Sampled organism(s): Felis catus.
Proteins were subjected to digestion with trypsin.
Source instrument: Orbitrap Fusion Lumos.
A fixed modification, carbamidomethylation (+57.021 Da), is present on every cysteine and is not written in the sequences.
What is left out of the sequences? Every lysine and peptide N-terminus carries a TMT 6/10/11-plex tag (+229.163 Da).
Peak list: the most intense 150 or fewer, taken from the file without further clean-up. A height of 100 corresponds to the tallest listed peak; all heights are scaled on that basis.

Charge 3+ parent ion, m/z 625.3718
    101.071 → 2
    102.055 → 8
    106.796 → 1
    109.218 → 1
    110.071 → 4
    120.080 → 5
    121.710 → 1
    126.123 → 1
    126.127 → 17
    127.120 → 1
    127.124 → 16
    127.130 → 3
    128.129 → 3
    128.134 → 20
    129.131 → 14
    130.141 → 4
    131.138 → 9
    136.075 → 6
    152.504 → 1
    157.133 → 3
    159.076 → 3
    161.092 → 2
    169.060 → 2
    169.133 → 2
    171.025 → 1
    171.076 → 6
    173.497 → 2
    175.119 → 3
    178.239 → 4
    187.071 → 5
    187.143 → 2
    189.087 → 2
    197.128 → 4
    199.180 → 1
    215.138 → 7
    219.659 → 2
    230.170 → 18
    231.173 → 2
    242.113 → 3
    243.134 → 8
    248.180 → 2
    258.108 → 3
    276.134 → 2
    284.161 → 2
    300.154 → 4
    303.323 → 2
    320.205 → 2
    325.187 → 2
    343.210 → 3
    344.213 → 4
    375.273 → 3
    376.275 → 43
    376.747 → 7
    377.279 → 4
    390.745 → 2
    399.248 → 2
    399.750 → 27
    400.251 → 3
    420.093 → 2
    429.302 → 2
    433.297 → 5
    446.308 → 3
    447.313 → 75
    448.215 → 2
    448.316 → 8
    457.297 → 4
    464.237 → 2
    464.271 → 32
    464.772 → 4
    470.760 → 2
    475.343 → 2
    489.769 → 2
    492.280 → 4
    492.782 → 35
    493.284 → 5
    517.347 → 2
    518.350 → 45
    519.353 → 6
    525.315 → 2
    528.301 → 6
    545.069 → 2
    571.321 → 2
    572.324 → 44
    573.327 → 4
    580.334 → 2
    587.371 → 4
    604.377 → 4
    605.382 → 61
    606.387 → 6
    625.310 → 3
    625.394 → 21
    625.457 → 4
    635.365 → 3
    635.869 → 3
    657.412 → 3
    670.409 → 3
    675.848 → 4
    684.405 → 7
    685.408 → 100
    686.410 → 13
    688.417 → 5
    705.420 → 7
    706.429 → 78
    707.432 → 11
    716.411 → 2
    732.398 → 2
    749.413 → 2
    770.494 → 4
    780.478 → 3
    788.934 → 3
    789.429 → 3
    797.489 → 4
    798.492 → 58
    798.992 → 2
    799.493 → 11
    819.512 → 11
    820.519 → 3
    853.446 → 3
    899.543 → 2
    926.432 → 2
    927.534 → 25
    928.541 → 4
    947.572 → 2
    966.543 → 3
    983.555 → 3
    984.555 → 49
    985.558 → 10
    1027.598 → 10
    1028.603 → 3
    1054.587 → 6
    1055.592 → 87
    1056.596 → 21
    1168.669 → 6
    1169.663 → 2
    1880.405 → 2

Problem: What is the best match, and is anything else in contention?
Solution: NLDLLEGAITSAAK [confident, 99%]

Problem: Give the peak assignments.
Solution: 376.28 y1, 447.31 y2, 518.35 y3, 605.38 y4, 706.43 y5, 819.51 y6, 947.57 y8, 344.21 b1, 457.30 b2, 572.32 b3, 685.41 b4, 798.49 b5, 927.53 b6, 984.56 b7, 1055.59 b8, 1168.67 b9, 587.37 y4-H2O, 688.42 y5-H2O, 780.48 b5-H2O, 966.54 b7-H2O, 429.30 a2, 657.41 a4, 770.49 a5, 899.54 a6, 1027.60 a8, 159.08 int SA, 161.09 int TS-CO, 169.06 int EG-H2O, 171.08 int TS-H2O, 187.07 int EG, 187.14 int IT-CO, 189.09 int TS, 197.13 int IT-H2O, 215.14 int IT, 243.13 int LE, 258.11 int EGA, 300.15 int LEG, 102.06 E immonium, 230.17 tag ion, 126.12 reporter, 126.13 reporter, 127.12 reporter, 127.12 reporter, 127.13 reporter, 128.13 reporter, 128.13 reporter, 129.13 reporter, 130.14 reporter, 131.14 reporter, 231.17 tag ion isotope, 377.28 y1 isotope, 448.32 y2 isotope, 519.35 y3 isotope, 573.33 b3 isotope, 606.39 y4 isotope, 686.41 b4 isotope, 707.43 y5 isotope, 799.49 b5 isotope, 820.52 y6 isotope, 928.54 b6 isotope, 985.56 b7 isotope, 1028.60 a8 isotope, 1056.60 b8 isotope, 1169.66 b9 isotope

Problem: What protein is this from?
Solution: Pantetheinase (VNN1, A0ABI7XA64), residues 57 to 70.

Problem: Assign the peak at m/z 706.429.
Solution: m/z 706.429 corresponds to y5, i.e. the last 5 residues (TSAAK), charge 1+.

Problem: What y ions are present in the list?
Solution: y1, y2, y3, y4, y5, y6 and y8.